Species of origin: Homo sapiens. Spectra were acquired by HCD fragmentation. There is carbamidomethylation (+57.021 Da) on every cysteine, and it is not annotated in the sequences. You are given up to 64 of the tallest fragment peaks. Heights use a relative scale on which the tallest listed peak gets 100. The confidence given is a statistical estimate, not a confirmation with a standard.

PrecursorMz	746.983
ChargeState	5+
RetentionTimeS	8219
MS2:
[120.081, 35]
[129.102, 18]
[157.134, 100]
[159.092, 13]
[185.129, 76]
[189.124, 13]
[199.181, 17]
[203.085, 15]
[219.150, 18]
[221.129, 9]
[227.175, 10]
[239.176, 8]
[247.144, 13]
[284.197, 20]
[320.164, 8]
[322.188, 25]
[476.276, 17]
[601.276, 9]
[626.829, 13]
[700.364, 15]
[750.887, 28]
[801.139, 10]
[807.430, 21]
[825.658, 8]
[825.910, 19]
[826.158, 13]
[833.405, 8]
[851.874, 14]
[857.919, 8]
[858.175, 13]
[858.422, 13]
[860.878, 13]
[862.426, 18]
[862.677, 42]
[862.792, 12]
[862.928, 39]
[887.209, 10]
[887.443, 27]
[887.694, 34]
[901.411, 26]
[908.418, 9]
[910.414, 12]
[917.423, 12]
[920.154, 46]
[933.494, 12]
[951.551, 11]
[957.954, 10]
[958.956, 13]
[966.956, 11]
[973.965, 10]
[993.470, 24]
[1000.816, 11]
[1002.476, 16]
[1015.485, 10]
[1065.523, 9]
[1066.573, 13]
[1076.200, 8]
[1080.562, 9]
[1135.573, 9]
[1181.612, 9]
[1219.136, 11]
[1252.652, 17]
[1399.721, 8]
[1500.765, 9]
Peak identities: 189.124: y2, 320.164: y3, 951.551: y8, 476.276: y8++, 1066.573: y9, 1252.652: y10, 626.829: y10++, 1399.721: y11, 700.364: y11++, 1500.765: y12, 750.887: y12++, 807.430: y13++, 185.129: b2, 284.197: b3, 958.956: b19++, 1002.476: b20++, 157.134: a2, 199.181: int(IL-CO), 203.085: int(MA), 219.150: int(VF-CO), 227.175: int(IL), 247.144: int(VF), 120.081: imm(F), 159.092: imm(W)
Likeliest peptide: ALVFVDNHDNQRGHGAGGASILTFWDARLYKMAV isolated at M+1 0.90
Modified residues: none | Calculated monoisotopic mass: 3728.8634 Da | Cleavages seen: 12 of 33 | Precursor neutral mass: 3729.879 Da (M+1 peak)